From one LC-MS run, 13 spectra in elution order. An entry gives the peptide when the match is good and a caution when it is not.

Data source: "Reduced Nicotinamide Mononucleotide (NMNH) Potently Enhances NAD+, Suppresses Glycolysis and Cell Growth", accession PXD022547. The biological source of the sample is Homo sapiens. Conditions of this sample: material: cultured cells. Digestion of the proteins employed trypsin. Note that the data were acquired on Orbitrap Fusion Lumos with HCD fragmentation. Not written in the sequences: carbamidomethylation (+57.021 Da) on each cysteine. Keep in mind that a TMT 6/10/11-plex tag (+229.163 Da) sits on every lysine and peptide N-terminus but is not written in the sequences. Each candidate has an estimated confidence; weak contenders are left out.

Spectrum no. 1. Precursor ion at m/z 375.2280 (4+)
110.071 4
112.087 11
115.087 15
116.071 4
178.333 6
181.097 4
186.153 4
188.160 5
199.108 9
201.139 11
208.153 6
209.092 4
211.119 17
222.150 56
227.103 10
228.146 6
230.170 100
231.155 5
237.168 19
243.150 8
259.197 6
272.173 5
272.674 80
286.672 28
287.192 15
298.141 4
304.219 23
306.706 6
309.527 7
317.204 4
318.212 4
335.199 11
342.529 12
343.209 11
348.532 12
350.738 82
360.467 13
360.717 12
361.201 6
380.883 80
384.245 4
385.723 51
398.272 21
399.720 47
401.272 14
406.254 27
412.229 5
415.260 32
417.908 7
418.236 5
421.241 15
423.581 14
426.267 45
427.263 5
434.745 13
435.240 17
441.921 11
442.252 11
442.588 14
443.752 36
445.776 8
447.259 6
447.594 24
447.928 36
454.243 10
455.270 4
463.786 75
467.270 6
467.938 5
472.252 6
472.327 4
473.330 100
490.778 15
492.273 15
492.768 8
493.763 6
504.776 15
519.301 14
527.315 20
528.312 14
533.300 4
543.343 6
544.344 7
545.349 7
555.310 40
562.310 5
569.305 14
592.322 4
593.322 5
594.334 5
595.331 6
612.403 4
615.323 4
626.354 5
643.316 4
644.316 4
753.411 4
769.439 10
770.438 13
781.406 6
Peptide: GREPEARPK
Confidence: confident
PTMs: only the fixed ones
Theoretical neutral mass: 1496.8829 Da
Error: -0.0 ppm
Cleavages seen: 7 of 8
Precursor neutral mass: 1496.883 Da
Identified fragments: 112.09 imm(R-NH3); 199.11 int EP-CO; 209.09 int EP-H2O; 222.15 b(2)(2+); 227.10 int EP; 228.15 int AR; 230.17 tag ion; 237.17 y(2)(2+); 259.20 a(1); 286.67 b(3)(2+); 287.19 b(1); 298.14 int PEA; 306.71 y(3)-NH3(2+); 309.53 y(6)(3+); 335.20 b(4)(2+); 342.53 b(7)(3+); 350.74 y(4)(2+); 399.72 b(5)(2+); 406.25 y(5)-H2O(2+); 415.26 y(5)(2+); 426.27 b(2)-NH3; 435.24 b(6)(2+); 454.24 int PEAR; 455.27 y(6)-NH3(2+); 463.79 y(6)(2+); 473.33 y(2); 504.78 b(7)-NH3(2+); 519.30 y(7)-H2O(2+); 528.31 y(7)(2+); 544.34 a(3); 555.31 b(3)-NH3; 612.40 y(3)-NH3; 781.41 b(5)-NH3

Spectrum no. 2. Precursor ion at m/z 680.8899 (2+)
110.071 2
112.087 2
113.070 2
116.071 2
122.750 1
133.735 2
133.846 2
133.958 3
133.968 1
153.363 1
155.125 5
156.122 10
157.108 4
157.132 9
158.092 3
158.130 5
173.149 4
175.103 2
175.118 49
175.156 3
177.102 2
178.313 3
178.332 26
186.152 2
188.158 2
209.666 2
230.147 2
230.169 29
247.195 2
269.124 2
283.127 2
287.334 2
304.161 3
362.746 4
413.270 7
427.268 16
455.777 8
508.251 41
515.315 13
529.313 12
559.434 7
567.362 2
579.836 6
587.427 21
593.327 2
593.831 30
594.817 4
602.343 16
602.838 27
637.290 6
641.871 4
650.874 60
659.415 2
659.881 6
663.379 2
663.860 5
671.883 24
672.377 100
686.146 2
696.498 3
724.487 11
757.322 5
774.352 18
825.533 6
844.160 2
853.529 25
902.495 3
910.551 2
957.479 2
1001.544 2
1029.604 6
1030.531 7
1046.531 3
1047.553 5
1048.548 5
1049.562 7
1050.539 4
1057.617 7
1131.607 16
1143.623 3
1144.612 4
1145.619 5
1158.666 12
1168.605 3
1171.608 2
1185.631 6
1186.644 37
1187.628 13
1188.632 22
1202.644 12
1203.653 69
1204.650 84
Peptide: KHEGFER
Confidence: confident
PTMs: only the fixed ones
Theoretical neutral mass: 1359.7665 Da
Error: -0.9 ppm
Cleavages seen: 6 of 6
Precursor neutral mass: 1359.765 Da
Identified fragments: 110.07 imm(H); 112.09 imm(R-NH3); 157.11 y(1)-H2O; 158.09 y(1)-NH3; 175.12 y(1); 230.17 tag ion; 304.16 y(2); 455.78 b(4)(2+); 508.25 y(4); 529.31 b(5)(2+); 559.43 a(1); 587.43 b(1); 593.83 b(6)(2+); 637.29 y(5); 671.88 precursor-H2O(2+); 672.38 precursor-NH3(2+); 696.50 a(2); 724.49 b(2); 757.32 y(6)-NH3; 774.35 y(6); 825.53 a(3); 853.53 b(3); 910.55 b(4); 1057.62 b(5)

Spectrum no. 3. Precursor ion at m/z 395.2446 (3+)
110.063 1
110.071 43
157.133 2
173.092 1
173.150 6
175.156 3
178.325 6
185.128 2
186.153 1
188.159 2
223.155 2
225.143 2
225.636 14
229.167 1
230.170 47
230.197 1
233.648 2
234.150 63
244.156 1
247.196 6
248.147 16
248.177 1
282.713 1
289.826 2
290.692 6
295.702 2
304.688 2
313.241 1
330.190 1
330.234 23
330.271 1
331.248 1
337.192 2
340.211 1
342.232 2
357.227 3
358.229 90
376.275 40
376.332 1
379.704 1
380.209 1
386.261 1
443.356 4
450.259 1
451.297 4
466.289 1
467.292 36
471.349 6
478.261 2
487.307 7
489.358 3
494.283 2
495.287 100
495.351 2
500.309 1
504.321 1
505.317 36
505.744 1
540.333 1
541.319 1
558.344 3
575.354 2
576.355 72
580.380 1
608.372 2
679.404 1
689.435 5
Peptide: AHAVAEK
Confidence: leaning
Precursor neutral mass: 1182.712 Da
Identified fragments: 110.07 imm(H); 230.17 tag ion; 244.16 y(2)-H2O(2+); 304.69 b(4)(2+); 340.21 b(5)(2+); 376.28 y(1); 487.31 y(2)-H2O; 505.32 y(2); 558.34 y(3)-H2O; 576.36 y(3); 580.38 a(4); 608.37 b(4); 679.40 b(5)

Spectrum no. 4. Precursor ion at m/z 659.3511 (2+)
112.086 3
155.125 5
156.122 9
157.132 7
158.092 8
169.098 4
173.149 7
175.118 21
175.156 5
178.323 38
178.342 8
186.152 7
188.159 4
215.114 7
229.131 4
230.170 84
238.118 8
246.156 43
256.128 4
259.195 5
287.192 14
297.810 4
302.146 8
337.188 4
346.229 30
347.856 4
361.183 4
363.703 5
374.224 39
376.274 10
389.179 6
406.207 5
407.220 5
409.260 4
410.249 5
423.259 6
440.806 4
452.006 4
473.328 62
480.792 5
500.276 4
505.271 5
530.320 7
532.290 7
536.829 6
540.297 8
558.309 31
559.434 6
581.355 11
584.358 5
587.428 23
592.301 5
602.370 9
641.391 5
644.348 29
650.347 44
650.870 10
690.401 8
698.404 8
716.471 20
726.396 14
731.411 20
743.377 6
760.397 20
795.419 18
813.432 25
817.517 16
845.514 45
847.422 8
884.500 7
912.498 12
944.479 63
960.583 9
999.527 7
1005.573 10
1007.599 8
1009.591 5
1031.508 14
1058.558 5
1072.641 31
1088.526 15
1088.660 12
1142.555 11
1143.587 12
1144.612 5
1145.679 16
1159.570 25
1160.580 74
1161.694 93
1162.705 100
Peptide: GSPSPASVSSGR
Confidence: confident
PTMs: only the fixed ones
Theoretical neutral mass: 1316.6887 Da
Error: -0.8 ppm
Cleavages seen: 9 of 11
Precursor neutral mass: 1316.688 Da
Identified fragments: 112.09 imm(R-NH3); 158.09 y(1)-NH3; 175.12 y(1); 215.11 y(2)-NH3; 230.17 tag ion; 238.12 int SPA-H2O; 256.13 int SPA; 259.20 a(1); 287.19 b(1); 302.15 y(3)-NH3; 346.23 a(2); 374.22 b(2); 389.18 y(4)-NH3; 406.21 y(4); 505.27 y(5); 540.30 b(4)-H2O; 558.31 b(4); 592.30 y(6); 650.35 precursor-H2O(2+); 698.40 a(6); 726.40 b(6); 743.38 y(8)-NH3; 760.40 y(8); 795.42 b(7)-H2O; 813.43 b(7); 847.42 y(9); 884.50 a(8); 912.50 b(8); 944.48 y(10); 999.53 b(9); 1031.51 y(11); 1143.59 b(11)

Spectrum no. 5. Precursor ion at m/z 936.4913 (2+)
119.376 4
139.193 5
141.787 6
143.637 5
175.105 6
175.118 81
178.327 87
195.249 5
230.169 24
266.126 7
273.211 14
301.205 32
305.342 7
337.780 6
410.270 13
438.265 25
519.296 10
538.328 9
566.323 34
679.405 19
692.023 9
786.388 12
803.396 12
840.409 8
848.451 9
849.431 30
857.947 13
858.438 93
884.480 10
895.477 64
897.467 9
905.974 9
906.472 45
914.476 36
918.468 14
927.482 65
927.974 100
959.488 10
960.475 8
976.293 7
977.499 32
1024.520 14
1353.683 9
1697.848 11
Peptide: AHQITDESLESTRR
Confidence: confident
PTMs: only the fixed ones
Theoretical neutral mass: 1870.9700 Da
Error: -1.0 ppm
Cleavages seen: 8 of 13
Precursor neutral mass: 1870.968 Da
Identified fragments: 175.12 y(1); 230.17 tag ion; 266.13 int HQ; 273.21 a(1); 301.21 b(1); 410.27 a(2); 438.27 b(2); 519.30 y(4); 538.33 a(3); 566.32 b(3); 679.41 b(4); 786.39 y(13)(2+); 848.45 y(7); 849.43 b(13)(2+); 895.48 b(6); 927.48 precursor-H2O(2+); 927.97 precursor-NH3(2+); 959.49 y(8)-H2O; 960.48 y(8)-NH3; 977.50 y(8); 1024.52 b(7); 1353.68 b(10); 1697.85 b(13)

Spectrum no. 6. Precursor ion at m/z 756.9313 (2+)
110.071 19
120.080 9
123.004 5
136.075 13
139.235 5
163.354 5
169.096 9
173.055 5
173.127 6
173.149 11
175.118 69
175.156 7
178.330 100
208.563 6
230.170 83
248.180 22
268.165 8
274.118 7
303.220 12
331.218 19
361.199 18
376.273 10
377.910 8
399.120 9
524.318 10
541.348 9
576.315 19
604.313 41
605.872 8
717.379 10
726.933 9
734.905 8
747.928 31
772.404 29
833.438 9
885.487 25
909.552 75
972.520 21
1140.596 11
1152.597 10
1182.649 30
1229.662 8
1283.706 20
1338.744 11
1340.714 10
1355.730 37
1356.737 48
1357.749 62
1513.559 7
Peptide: TGSEPALSPAVVR
Confidence: confident
PTMs: only the fixed ones
Theoretical neutral mass: 1511.8510 Da
Error: -2.0 ppm
Cleavages seen: 6 of 12
Precursor neutral mass: 1511.848 Da
Identified fragments: 175.12 y(1); 230.17 tag ion; 268.17 int PAV; 303.22 a(1); 331.22 b(1); 524.32 y(5)-NH3; 541.35 y(5); 576.32 a(4); 604.31 b(4); 747.93 precursor-H2O(2+); 772.40 b(6); 885.49 b(7); 909.55 y(9); 972.52 b(8); 1182.65 y(12); 1338.74 b(12)

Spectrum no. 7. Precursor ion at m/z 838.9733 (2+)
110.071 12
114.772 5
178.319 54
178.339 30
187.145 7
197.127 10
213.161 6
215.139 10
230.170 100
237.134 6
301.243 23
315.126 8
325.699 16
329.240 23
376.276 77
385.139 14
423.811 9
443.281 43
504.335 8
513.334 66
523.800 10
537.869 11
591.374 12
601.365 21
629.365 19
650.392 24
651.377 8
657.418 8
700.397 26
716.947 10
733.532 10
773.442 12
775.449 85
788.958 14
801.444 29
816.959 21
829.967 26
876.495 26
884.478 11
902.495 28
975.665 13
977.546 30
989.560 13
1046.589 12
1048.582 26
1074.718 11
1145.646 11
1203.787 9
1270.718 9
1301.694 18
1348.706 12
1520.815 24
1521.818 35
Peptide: VNWATTPSSQK
Confidence: confident
PTMs: only the fixed ones
Theoretical neutral mass: 1675.9299 Da
Error: +1.3 ppm
Cleavages seen: 8 of 10
Precursor neutral mass: 1675.932 Da
Identified fragments: 230.17 tag ion; 301.24 a(1); 329.24 b(1); 376.28 y(1); 443.28 b(2); 504.34 y(2); 601.37 a(3); 629.37 b(3); 700.40 b(4); 775.45 y(5); 801.44 b(5); 829.97 precursor-H2O(2+); 876.50 y(6); 884.48 b(6)-H2O; 902.50 b(6); 977.55 y(7); 1048.58 y(8); 1348.71 y(10)

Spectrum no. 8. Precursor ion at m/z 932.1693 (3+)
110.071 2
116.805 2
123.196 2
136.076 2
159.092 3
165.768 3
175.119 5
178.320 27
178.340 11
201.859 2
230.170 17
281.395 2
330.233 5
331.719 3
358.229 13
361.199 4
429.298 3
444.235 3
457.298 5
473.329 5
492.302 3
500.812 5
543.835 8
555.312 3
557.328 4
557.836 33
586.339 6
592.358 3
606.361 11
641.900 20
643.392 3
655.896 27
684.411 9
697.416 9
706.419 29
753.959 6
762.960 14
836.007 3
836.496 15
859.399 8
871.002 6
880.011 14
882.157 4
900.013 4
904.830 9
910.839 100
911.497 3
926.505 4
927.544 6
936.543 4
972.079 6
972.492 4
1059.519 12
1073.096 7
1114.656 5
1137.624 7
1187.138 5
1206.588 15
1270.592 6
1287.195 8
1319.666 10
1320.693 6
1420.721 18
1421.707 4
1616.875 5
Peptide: QVEGKNPVTIFSLATNEM[Oxidation]WR
Confidence: confident
PTMs: oxidation on M18
Theoretical neutral mass: 2793.4889 Da
Error: -1.0 ppm
Cleavages seen: 14 of 19
Precursor neutral mass: 2793.486 Da
Identified fragments: 159.09 imm(W); 175.12 y(1); 230.17 tag ion; 330.23 a(1); 358.23 b(1); 361.20 y(2); 429.30 a(2); 444.24 y(3)-CH4SO; 457.30 b(2); 492.30 b(5)-NH3(2+); 500.81 b(5)(2+); 557.84 b(6)(2+); 586.34 b(3); 606.36 b(7)(2+); 655.90 b(8)(2+); 697.42 b(9)-H2O(2+); 706.42 b(9)(2+); 753.96 b(10)-H2O(2+); 762.96 b(10)(2+); 836.50 b(11)(2+); 871.00 b(12)-H2O(2+); 880.01 b(12)(2+); 910.84 precursor-CH4SO(3+); 927.54 b(13)-H2O(2+); 972.08 b(14)(2+); 972.49 y(8)-CH4SO; 1059.52 y(9)-CH4SO; 1114.66 b(6); 1206.59 y(10)-CH4SO; 1270.59 y(10); 1420.72 y(12)-CH4SO

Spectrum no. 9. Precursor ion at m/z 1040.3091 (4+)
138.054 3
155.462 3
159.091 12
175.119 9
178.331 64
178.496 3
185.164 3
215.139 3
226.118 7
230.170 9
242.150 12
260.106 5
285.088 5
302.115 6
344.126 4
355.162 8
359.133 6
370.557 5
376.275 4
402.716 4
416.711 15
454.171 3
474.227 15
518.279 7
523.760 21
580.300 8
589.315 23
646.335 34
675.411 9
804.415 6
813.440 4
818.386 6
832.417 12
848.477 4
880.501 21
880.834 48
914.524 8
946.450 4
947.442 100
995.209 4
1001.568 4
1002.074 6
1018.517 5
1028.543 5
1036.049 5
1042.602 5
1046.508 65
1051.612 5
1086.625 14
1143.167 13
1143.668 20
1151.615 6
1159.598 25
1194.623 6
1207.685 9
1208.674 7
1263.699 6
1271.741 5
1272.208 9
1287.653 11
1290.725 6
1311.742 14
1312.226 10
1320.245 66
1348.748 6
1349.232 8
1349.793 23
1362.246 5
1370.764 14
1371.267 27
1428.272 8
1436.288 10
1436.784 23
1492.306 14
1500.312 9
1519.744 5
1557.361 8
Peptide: GSGSAGWDVIQMTPQEIAVNLRPGDKTTFQLQVR
Confidence: confident
PTMs: only the fixed ones
Theoretical neutral mass: 4157.2097 Da
Error: -0.6 ppm
Cleavages seen: 16 of 33
Precursor neutral mass: 4157.207 Da
Identified fragments: 159.09 imm(W); 175.12 y(1); 226.12 int PQ; 230.17 tag ion; 242.15 int IQ; 260.11 int QM; 302.12 int WD; 355.16 int PQE; 359.13 int GWD; 518.28 b(4); 589.32 b(5); 646.34 b(6); 675.41 y(9)(2+); 804.42 a(7); 832.42 b(7); 880.50 y(21)(3+); 880.83 y(21)(3+) iso1; 947.44 b(8); 1001.57 y(15)(2+); 1002.07 y(15)(2+) iso1; 1018.52 a(9); 1036.05 precursor-NH3(4+); 1042.60 y(16)-NH3(2+); 1046.51 b(9); 1086.63 y(17)(2+); 1143.17 y(18)(2+); 1143.67 y(18)(2+) iso1; 1159.60 b(10); 1207.69 y(19)(2+); 1287.65 b(11); 1311.74 y(21)-NH3(2+); 1320.25 y(21)(2+); 1349.79 y(9); 1362.25 y(22)-NH3(2+); 1370.76 y(22)(2+); 1371.27 y(22)(2+) iso1; 1436.29 y(23)(2+); 1436.78 y(23)(2+) iso1; 1500.31 y(24)(2+); 1519.74 b(13)

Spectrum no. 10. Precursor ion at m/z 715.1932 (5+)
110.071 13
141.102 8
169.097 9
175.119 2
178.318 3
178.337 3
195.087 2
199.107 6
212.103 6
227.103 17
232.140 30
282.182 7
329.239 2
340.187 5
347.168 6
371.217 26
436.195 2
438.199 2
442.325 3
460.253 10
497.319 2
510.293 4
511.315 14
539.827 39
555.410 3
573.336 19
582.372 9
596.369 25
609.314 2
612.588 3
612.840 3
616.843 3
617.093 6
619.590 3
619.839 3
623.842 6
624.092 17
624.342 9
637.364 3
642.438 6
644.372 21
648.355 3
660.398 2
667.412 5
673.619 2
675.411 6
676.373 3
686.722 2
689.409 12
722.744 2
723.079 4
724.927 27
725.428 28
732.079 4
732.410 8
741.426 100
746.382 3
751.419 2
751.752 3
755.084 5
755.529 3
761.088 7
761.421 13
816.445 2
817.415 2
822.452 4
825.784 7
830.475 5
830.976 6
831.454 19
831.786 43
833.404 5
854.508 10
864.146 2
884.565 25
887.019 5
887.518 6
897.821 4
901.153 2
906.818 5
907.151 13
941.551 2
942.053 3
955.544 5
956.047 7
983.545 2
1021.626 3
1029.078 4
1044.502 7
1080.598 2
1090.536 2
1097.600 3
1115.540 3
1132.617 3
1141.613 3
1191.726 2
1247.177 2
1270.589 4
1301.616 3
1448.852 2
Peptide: VLLSLEHGLWAPNLHFHSPNPEIPALLDGR
Confidence: confident
PTMs: only the fixed ones
Theoretical neutral mass: 3570.9302 Da
Error: -0.2 ppm
Cleavages seen: 27 of 29
Precursor neutral mass: 3570.930 Da
Identified fragments: 110.07 imm(H); 141.10 int AP-CO; 169.10 int AP; 175.12 y(1); 195.09 int HG; 199.11 int PE-CO; 212.10 int PN; 227.10 int PE; 232.14 y(2); 282.18 int IPA; 329.24 b(1); 340.19 int PEI; 347.17 y(3); 371.22 y(7)(2+); 436.20 int HSPN; 438.20 int PNPE; 442.33 b(2); 460.25 y(4); 510.29 int PALLD; 511.32 b(7)(2+); 539.83 b(8)(2+); 555.41 b(3); 573.34 y(5); 596.37 b(9)(2+); 609.31 int PNLHF; 637.36 b(15)(3+); 642.44 b(4); 644.37 y(6); 689.41 b(10)(2+); 724.93 b(11)(2+); 725.43 b(11)(2+) iso1; 732.08 b(17)(3+); 732.41 b(17)(3+) iso1; 741.43 y(7); 755.53 b(5); 761.09 b(18)(3+); 761.42 b(18)(3+) iso1; 830.48 b(13)(2+); 830.98 b(13)(2+) iso1; 831.45 b(20)(3+); 831.79 b(20)(3+) iso1; 854.51 y(8); 884.57 b(6); 887.02 b(14)(2+); 887.52 b(14)(2+) iso1; 906.82 b(22)(3+); 907.15 b(22)(3+) iso1; 955.54 b(15)(2+); 956.05 b(15)(2+) iso1; 983.55 y(9); 1021.63 b(7); 1029.08 b(16)(2+); 1080.60 y(10); 1097.60 b(17)(2+); 1132.62 b(18)-NH3(2+); 1191.73 b(9); 1448.85 b(11)

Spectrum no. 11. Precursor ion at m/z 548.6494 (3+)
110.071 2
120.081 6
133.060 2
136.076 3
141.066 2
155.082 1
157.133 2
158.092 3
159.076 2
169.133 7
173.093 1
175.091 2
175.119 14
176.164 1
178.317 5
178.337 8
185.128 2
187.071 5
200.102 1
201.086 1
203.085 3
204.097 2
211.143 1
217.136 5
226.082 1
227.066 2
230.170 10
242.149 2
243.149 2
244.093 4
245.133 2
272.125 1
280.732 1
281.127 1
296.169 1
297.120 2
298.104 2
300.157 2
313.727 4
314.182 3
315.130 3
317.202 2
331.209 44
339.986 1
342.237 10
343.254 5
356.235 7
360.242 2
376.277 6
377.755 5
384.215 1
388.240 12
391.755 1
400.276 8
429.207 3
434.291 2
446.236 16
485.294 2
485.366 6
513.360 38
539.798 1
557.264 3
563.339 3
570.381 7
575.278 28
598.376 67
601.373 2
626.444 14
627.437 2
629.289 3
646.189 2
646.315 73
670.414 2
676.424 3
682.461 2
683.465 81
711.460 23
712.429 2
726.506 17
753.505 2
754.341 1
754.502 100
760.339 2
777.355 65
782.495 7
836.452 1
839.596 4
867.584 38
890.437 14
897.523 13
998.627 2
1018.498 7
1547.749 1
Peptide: LGLLGALMAEDGVR
Confidence: confident
PTMs: only the fixed ones
Theoretical neutral mass: 1642.9279 Da
Error: -0.9 ppm
Cleavages seen: 12 of 13
Precursor neutral mass: 1642.926 Da
Identified fragments: 157.13 int AL-CO; 158.09 y(1)-NH3; 173.09 int AE-CO; 175.09 int MA-CO; 175.12 y(1); 185.13 int AL; 201.09 int AE; 203.09 int MA; 217.14 int LM-CO; 230.17 tag ion; 242.15 int LGA; 245.13 int LM; 272.13 int DGV; 314.18 y(3)-NH3; 331.21 y(3); 343.25 b(1); 400.28 b(2); 429.21 y(4)-NH3; 446.24 y(4); 485.37 a(3); 513.36 b(3); 557.26 y(5)-H2O; 575.28 y(5); 626.44 b(4); 629.29 y(6)-NH3; 646.32 y(6); 683.47 b(5); 726.51 a(6); 754.50 b(6); 777.36 y(7); 839.60 a(7); 867.58 b(7); 890.44 y(8); 998.63 b(8); 1018.50 y(10)

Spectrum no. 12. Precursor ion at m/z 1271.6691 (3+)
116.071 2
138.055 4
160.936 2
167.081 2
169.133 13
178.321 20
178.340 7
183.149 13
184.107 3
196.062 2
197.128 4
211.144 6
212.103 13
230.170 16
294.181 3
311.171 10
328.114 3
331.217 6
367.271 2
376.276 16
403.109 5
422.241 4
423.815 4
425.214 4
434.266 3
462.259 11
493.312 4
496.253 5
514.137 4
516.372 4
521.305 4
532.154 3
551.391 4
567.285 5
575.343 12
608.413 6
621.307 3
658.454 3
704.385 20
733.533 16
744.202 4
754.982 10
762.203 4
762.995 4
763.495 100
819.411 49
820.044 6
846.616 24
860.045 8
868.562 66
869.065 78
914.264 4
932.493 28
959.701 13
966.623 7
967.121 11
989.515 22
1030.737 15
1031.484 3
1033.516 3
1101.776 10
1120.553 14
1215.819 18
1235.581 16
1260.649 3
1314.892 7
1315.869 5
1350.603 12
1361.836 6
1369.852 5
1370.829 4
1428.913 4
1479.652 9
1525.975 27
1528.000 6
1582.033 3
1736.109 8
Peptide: TMLEDLGMDDEGDDDPVPLPNVNAAILKK
Confidence: confident
PTMs: only the fixed ones
Theoretical neutral mass: 3811.9832 Da
Error: +0.6 ppm
Cleavages seen: 23 of 28
Precursor neutral mass: 3811.985 Da
Identified fragments: 169.13 int PV-CO; 183.15 int PL-CO; 184.11 int PN-CO; 197.13 int PV; 211.14 int PL; 212.10 int PN; 230.17 tag ion; 294.18 int PVP; 311.17 int PNV; 328.11 int DDP; 331.22 b(1); 367.27 y(2)(2+); 376.28 y(1); 403.11 int GDDD; 422.24 int PLPN; 423.82 y(3)(2+); 425.21 int PNVN; 434.27 a(2); 462.26 b(2); 496.25 int PNVNA; 521.31 int PLPNV; 551.39 y(6)(2+); 567.29 int PNVNAA; 575.34 b(3); 608.41 y(7)(2+); 704.39 b(4); 733.53 y(2); 754.98 y(10)-NH3(2+); 763.50 y(10)(2+); 819.41 b(5); 820.04 y(11)(2+); 846.62 y(3); 860.05 y(12)-NH3(2+); 868.56 y(12)(2+); 869.07 y(12)(2+) iso1; 932.49 b(6); 959.70 y(4); 966.62 y(14)(2+); 967.12 y(14)(2+) iso1; 989.52 b(7); 1030.74 y(5); 1101.78 y(6); 1120.55 b(8); 1215.82 y(7); 1235.58 b(9); 1314.89 y(8); 1350.60 b(10); 1479.65 b(11); 1525.98 y(10); 1736.11 y(12)

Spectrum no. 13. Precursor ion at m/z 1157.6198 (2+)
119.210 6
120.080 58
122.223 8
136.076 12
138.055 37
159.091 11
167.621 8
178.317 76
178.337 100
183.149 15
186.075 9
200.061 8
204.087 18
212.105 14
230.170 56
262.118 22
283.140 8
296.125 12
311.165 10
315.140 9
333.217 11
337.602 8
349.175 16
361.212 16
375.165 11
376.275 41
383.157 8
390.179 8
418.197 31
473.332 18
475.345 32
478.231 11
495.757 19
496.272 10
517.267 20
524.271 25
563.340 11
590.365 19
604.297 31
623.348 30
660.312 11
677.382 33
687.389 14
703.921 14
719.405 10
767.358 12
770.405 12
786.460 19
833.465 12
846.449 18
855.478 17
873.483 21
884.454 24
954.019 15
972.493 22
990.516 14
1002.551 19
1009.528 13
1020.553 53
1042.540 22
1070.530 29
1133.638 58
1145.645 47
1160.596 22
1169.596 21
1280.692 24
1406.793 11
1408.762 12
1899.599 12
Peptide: MYVFGGWVPLVMDDVK
Confidence: confident
PTMs: only the fixed ones
Theoretical neutral mass: 2313.2307 Da
Error: -2.4 ppm
Cleavages seen: 10 of 15
Precursor neutral mass: 2313.225 Da
Identified fragments: 120.08 imm(F); 136.08 imm(Y); 159.09 imm(W); 230.17 tag ion; 262.12 int FGG; 333.22 a(1); 361.21 b(1); 376.28 y(1); 475.35 y(2); 496.27 a(2); 524.27 b(2); 590.37 y(3); 623.35 b(3); 687.39 y(4)-H2O; 770.41 b(4); 846.45 y(13)(2+); 884.45 b(6); 1042.54 a(7); 1070.53 b(7); 1145.65 y(8); 1169.60 b(8)